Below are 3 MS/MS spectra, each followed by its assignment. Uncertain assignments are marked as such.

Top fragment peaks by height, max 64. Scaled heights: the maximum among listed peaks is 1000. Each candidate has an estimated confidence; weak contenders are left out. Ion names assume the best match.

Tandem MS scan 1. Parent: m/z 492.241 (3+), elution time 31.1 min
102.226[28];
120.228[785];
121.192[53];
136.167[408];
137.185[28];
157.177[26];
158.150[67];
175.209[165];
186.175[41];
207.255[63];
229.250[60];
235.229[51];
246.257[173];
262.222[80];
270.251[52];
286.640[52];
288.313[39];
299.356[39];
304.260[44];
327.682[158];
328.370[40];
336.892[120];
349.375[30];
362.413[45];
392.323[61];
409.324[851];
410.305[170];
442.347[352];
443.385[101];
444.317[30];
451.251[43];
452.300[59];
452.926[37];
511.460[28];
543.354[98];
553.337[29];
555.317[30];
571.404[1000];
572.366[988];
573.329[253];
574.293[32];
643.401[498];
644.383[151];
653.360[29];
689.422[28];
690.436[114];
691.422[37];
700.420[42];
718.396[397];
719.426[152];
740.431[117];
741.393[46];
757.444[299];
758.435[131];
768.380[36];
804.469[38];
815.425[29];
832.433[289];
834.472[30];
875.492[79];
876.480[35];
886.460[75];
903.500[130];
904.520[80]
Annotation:
  286.640 y4++
Rank 1: RIGDEFNAYYAR - 60%; or other - 40%

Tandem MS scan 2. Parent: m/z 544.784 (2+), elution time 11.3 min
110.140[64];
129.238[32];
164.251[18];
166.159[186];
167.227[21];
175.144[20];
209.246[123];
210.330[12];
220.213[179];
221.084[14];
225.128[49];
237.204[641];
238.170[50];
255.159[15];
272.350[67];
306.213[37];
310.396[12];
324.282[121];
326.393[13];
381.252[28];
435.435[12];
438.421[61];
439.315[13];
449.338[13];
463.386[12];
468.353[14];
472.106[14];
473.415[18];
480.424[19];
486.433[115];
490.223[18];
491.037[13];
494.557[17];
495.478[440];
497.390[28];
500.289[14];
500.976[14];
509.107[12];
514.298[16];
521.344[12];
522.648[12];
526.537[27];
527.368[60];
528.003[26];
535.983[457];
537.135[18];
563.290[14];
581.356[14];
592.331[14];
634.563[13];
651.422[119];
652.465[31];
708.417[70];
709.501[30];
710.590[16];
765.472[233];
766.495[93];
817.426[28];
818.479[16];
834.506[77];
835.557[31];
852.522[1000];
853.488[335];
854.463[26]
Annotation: none made
Rank 1: VHSGGPGPGAPR - 60%; or other - 40%

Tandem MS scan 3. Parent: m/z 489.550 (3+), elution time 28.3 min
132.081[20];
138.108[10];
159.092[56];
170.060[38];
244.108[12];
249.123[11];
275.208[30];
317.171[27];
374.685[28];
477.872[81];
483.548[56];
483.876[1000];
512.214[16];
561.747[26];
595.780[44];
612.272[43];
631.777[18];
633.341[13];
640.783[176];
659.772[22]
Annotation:
  275.208 y2+
  138.108 y2++
  633.341 y5+
  317.171 y5++
  374.685 y6++
  512.214 y8++
  561.747 y9++
  612.272 y10++
  640.783 y11++
  244.108 b2+
  631.777 y11-H2O++
  483.548 p-H2O+++
  483.876 p-NH3+++
  159.092 W immonium
Rank 1: WGTVC[Carbamidomethyl]DDGWDKK - 99%
Monoisotopic mass: 1465.6296 Da
Bonds covered: 7 of 11

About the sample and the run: Recorded for this sample: run type: standard. For these spectra the fragmentation method was HCD. Sample: chemically synthesised peptides.